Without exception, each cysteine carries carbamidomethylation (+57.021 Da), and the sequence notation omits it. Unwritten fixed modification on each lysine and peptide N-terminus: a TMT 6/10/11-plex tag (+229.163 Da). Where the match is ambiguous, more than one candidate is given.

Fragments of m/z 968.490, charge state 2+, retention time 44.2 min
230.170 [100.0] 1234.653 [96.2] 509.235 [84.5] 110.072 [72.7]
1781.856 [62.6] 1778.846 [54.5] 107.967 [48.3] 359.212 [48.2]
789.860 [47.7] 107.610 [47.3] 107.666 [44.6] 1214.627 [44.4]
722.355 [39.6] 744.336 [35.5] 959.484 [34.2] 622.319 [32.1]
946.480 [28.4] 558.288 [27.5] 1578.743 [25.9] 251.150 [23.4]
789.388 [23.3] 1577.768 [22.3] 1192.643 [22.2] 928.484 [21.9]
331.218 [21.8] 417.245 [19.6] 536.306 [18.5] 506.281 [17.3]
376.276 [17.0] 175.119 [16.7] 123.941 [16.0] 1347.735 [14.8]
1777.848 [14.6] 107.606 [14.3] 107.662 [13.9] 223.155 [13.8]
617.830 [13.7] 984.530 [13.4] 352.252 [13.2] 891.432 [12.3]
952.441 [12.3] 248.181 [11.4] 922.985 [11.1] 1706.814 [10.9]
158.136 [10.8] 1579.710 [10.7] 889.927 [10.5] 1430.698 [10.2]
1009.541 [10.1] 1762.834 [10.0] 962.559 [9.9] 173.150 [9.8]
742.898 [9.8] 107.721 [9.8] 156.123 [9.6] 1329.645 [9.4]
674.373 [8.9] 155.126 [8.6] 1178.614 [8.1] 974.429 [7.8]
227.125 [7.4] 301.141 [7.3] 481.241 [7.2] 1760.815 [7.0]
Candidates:
1) EFTDTELIAECK plus a sodium ion in place of a proton (+21.982 Da), site not determined [90%]
Precursor neutral mass: 1934.965 Da
Peaks accounted for: {"230.17": "tag ion", "331.22": "a1", "359.21": "b1", "376.28": "y1", "506.28": "b2", "536.31": "y2", "722.36": "b4", "789.39": "y11++", "952.44": "b6", "959.48": "parent-H2O++", "984.53": "y6", "1178.61": "b8", "1214.63": "y8", "1329.65": "y9", "1430.70": "y10", "1577.77": "y11"}

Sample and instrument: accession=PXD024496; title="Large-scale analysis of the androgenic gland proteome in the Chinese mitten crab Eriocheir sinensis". Sample species: Eriocheir sinensis. Conditions of this sample: material: androgenic gland. Protein digestion was performed with trypsin. Data were collected with HCD fragmentation on Q Exactive HF.